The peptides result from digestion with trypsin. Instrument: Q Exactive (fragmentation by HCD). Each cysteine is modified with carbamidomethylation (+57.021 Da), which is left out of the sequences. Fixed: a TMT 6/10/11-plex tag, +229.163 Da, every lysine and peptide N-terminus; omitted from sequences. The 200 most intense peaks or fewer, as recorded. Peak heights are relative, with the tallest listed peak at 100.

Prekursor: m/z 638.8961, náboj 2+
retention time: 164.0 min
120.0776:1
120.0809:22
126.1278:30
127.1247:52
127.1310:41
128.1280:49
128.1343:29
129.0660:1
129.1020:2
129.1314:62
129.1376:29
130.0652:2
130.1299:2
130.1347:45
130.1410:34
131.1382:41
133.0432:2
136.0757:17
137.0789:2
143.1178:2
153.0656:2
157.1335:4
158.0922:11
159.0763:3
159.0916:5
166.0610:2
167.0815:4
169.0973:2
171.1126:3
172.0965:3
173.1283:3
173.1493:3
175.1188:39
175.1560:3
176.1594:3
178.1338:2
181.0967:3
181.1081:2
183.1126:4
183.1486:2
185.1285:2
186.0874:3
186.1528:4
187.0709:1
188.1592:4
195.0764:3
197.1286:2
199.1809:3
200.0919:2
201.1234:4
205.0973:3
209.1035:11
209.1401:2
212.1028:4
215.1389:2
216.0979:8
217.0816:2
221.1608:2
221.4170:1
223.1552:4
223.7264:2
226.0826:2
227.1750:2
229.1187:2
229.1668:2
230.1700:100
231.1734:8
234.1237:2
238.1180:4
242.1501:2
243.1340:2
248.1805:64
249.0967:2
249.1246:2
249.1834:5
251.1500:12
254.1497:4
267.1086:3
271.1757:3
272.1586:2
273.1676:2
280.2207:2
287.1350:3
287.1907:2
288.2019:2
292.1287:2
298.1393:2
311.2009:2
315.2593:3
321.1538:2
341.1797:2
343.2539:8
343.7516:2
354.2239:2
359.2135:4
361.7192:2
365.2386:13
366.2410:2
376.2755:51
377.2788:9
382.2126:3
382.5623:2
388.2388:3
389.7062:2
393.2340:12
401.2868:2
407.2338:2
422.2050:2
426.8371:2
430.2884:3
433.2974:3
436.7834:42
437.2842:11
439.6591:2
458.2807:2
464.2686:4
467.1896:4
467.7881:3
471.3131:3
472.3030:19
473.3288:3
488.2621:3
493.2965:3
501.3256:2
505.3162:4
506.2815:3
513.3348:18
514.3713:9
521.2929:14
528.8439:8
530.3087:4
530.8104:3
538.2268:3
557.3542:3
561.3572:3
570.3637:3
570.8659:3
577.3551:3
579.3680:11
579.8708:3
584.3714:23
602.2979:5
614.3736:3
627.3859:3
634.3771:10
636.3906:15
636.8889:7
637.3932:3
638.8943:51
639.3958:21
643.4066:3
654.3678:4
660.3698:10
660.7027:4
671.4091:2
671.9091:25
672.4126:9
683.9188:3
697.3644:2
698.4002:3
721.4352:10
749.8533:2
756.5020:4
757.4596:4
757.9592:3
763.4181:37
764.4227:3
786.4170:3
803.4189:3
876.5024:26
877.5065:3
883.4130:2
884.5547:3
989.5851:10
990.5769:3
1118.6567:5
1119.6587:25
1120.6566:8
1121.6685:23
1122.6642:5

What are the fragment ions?
m/z 230.1700: cleaved tag
m/z 129.1314: reporter ion
m/z 127.1247: reporter ion
m/z 638.8943: precursor²⁺
m/z 128.1280: reporter ion
m/z 130.1347: reporter ion
m/z 127.1310: reporter ion
m/z 131.1382: reporter ion
m/z 175.1188: y1
m/z 763.4181: b4
m/z 130.1410: reporter ion
m/z 126.1278: reporter ion
m/z 129.1376: reporter ion
m/z 128.1343: reporter ion
m/z 876.5024: b5
m/z 639.3958: precursor²⁺ isotope
m/z 136.0757: Imm-Y
m/z 521.2929: b2
m/z 365.2386: a1
m/z 393.2340: b1
m/z 158.0922: y1-NH3
m/z 989.5851: b6
m/z 634.3771: b3
m/z 514.3713: y4
m/z 231.1734: cleaved tag isotope
m/z 756.5020: y6
m/z 877.5065: b5 isotope
m/z 271.1757: y2-NH3
m/z 643.4066: y5
m/z 884.5547: y7
m/z 493.2965: a2
m/z 764.4227: b4 isotope
m/z 137.0789: Imm-Y isotope
m/z 366.2410: a1 isotope
m/z 401.2868: y3
m/z 288.2019: y2
m/z 130.1299: reporter ion

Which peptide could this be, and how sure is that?
YQIELLLR (prob. 0.99)

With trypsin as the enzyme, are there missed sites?
Missed cleavages: none.